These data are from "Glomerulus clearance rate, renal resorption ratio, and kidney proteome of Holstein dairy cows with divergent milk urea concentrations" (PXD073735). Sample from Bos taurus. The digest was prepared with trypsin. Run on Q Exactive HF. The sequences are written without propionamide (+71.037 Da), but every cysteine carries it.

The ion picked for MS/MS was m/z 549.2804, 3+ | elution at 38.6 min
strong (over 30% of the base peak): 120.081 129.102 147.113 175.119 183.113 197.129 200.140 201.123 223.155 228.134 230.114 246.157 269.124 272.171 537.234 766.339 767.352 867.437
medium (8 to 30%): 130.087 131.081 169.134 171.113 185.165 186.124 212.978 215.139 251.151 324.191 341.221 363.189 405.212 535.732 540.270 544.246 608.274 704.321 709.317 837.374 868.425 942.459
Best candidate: QVLVTPGNAGTACSEK 99%
PTMs: only the fixed ones
Molecular formula: C68H116N20O25S
Calculated mass: 1644.8141 Da
Bonds covered: 9 of 15
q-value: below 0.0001
Protein: Trifunctional purine biosynthetic protein adenosine-3 (GART, Q59A32)
Residues: 29-44
Explained peaks: 129.102 = y1-H2O | 130.087 = y1-NH3 | 147.113 = y1 | 200.140 = a2 | 228.134 = b2 | 230.114 = AGT internal | 269.124 = y4 2+ | 324.191 = b3-NH3 | 341.221 = b3 | 363.189 = y3 | 537.234 = y4 | 544.246 = y11-H2O 2+ | 608.274 = y5 | 709.317 = y6 | 766.339 = y7 | 837.374 = y8